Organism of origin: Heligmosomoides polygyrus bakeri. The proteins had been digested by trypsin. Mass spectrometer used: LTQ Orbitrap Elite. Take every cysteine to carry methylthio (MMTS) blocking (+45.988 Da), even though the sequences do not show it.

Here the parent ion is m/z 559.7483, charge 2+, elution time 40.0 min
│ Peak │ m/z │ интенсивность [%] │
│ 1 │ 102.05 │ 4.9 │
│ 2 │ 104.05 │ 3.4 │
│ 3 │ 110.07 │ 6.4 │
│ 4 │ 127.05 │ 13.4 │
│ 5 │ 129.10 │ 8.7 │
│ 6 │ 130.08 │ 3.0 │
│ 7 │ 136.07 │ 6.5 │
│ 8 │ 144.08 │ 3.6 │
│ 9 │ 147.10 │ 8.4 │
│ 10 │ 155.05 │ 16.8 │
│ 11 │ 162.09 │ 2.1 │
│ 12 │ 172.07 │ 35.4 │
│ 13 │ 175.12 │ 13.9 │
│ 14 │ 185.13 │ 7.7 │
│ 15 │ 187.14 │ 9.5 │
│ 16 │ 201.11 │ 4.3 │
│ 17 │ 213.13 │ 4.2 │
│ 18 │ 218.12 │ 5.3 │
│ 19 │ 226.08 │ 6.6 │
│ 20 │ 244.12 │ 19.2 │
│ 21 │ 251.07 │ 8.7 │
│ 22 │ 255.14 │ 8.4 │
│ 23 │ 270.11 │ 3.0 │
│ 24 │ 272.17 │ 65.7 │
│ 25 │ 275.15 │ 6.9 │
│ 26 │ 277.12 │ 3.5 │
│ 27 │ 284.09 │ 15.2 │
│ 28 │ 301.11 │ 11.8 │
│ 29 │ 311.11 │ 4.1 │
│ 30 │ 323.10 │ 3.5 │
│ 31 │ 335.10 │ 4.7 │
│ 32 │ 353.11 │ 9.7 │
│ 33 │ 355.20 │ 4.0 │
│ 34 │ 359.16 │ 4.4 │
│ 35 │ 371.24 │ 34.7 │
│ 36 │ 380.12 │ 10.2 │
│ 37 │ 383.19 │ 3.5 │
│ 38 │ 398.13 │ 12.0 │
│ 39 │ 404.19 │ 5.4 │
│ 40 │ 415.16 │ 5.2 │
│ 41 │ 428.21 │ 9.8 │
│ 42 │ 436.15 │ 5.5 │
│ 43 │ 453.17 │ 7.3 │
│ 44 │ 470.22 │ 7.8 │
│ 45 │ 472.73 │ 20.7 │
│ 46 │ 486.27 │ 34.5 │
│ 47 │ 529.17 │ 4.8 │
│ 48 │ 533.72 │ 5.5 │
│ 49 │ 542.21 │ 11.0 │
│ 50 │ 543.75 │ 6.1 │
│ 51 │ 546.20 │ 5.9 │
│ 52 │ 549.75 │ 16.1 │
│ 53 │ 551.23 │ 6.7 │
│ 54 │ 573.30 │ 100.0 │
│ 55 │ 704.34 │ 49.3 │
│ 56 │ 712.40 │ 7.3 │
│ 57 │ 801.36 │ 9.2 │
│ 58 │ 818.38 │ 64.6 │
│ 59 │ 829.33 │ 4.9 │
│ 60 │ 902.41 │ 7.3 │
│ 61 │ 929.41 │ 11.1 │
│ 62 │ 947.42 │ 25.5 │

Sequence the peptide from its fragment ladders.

Charge 2+ and m/z 559.7483 put the neutral mass of the precursor at 1117.482 Da.

Start at 19.018 (water plus a proton) and follow the y series from the C-terminus:
y1 175.12: +156.10 = R
y2 272.17: +97.05 = P
y3 371.24: +99.07 = V
y4 486.27: +115.03 = D
y5 573.30: +87.03 = S
y6 704.34: +131.04 = M
y7 818.38: +114.04 = N
y8 947.42: +129.04 = E
Beyond the last y ion, up to the whole peptide (MH+): 171.07 = a mass that would fit G + N

We read the b series from the N-terminus, starting from a proton (1.007):
b2 172.07: +171.06 = a mass that would fit G + N
b3 301.11: +129.04 = E
b5 546.20: +245.09 = a mass that would fit M + N

From these steps alone: [171.06]ENMSDVPR.

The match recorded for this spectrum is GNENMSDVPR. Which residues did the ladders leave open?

GN accounts for the 171.06 gap (calc. 171.064).
Total: 1117.482 Da calculated, 1117.482 Da from the precursor.

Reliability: 0.99
Fragment assignments:
175.12  y1
272.17  y2
371.24  y3
486.27  y4
573.30  y5
704.34  y6
818.38  y7
947.42  y8
172.07  b2
301.11  b3
546.20  b5
255.14  y2-NH3
801.36  y7-NH3
929.41  y8-H2O
284.09  b3-NH3
398.13  b4-NH3
529.17  b5-NH3
144.08  a2
551.23  p-NH3++
102.05  imm E
104.05  imm M